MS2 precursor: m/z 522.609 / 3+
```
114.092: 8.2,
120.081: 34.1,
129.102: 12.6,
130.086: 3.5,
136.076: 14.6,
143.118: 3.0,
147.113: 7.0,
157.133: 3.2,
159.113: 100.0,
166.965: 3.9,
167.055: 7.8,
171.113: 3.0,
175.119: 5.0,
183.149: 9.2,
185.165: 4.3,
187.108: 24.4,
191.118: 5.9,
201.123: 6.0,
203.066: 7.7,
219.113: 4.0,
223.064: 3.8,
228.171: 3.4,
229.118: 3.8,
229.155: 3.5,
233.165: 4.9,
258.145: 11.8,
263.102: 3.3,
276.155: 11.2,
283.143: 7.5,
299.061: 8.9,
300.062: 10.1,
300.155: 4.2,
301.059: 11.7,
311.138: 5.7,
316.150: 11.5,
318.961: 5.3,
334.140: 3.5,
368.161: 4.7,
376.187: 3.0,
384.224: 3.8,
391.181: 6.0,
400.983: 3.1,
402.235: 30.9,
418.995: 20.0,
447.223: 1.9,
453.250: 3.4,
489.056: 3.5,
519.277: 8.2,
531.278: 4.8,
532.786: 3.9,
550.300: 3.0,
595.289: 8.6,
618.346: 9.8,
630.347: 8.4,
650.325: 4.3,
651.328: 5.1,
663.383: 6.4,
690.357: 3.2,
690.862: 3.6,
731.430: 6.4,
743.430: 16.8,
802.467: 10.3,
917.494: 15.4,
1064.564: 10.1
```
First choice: SVSDLFDAIVKDEK (prob. 99%)
Mods: none | Monoisotopic mass: 1564.7985 Da | Explained intensity: 56% | Bond coverage: 10 of 13 | Taxon: Roseburia intestinalis | Precursor neutral mass: 1564.805 Da | Order taken from the database: S1-V2, S3-L5
Peak annotations:
120.081: imm. F
129.102: y1-H2O
130.086: y1-NH3
147.113: y1
159.113: a2
187.108: b2
201.123: internal DL-CO
203.066: internal SD
228.171: internal VK
229.118: internal DL
258.145: y2-H2O
263.102: internal FD
276.155: y2
300.155: internal DAI
316.150: internal SDL
334.140: internal FDA
376.187: internal DLF
391.181: y3
447.223: internal LFDA
519.277: y4
532.786: y9²⁺
618.346: y5
690.357: y12²⁺
690.862: y12²⁺ 13C
731.430: y6
802.467: y7
917.494: y8
1064.564: y9

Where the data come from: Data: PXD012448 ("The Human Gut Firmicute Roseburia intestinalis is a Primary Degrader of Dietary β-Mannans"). Species: Roseburia intestinalis L1-82. Sample conditions: strain: L1-82; genome: PRJNA30005; medium: YCFA with 0.5% acetylated galactoglucomannan; time: mid-exponential phase. The peptides result from digestion with trypsin. For these measurements the instrument was Q Exactive and fragmentation was done by HCD.